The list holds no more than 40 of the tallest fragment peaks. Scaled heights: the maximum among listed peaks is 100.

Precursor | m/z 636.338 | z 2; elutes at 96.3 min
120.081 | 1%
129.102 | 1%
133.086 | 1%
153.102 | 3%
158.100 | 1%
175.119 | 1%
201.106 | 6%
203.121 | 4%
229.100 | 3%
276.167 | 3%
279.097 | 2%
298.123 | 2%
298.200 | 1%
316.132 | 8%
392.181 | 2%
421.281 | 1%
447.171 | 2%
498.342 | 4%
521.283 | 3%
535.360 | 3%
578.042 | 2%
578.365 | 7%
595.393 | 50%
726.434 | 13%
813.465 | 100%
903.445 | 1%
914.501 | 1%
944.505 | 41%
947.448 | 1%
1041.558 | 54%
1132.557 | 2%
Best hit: MVPMSMPPILR (prob. 99%)
Formula: C56H98N14O13S3
Calculated monoisotopic mass: 1270.6600 Da
Intensity explained: 92%
Protein match: Alpha-1-antitrypsin 1-1 (Serpina1a, P07758)
Position in protein: 374-384
Protein's organism: Mus musculus
Measured neutral mass: 1270.661 Da
Peptide ends: one end was not made by the enzyme
Peak identities:
y1: 175.119
int PM-CO: 201.106
a2: 203.121
int PM: 229.100
int PMS-H2O: 298.123
y5(2+): 298.200
int PMS: 316.132
int PPIL: 421.281
int PMSM: 447.171
y4: 498.342
y9(2+): 521.283
y5-NH3: 578.365
y5: 595.393
y6: 726.434
y7: 813.465
y8: 944.505
y9: 1041.558

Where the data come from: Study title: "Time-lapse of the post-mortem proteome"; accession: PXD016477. This one is from Mus musculus. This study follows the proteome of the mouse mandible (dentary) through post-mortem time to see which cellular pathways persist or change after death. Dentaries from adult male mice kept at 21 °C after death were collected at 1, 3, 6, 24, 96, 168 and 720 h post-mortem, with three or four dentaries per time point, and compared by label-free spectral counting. Recorded for this sample: strain: CBB6F1; material: mandible (dentary); genotype: wild type; treatment: post-mortem at 21 °C; time: 24 h post-mortem. Protease: trypsin. The instrument in this experiment was Q Exactive.